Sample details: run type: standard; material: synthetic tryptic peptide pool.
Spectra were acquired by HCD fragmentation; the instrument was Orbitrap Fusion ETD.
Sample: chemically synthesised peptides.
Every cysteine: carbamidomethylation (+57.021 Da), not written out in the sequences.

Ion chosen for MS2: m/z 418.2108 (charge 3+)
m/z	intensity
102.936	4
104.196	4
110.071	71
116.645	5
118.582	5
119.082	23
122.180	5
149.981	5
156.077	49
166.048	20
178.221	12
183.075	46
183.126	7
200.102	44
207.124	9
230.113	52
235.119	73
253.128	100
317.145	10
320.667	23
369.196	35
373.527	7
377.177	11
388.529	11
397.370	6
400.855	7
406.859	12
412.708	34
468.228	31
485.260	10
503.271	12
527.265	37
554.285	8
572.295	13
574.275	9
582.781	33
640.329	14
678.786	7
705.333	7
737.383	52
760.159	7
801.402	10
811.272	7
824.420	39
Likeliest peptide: AQTQSPHLHPH [0.99]
PTMs: none; Calculated monoisotopic mass: 1251.6109 Da; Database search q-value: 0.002; Termini: one end was not made by the enzyme; Residues whose order the peaks leave open: A1-Q2, T3-Q4, L8-H9
Peak identities:
y1: 156.077
y2: 253.128
y4: 503.271
y5: 640.329
y5(2+): 320.667
y6: 737.383
y6(2+): 369.196
y7: 824.420
y7(2+): 412.708
y9(2+): 527.265
b2: 200.102
y2-H2O: 235.119
y4-H2O: 485.260
y8-NH3(2+): 468.228
y10-NH3(2+): 582.781
b2-NH3: 183.075
internal-QT: 230.113
internal-TQS: 317.145
Imm-H: 110.071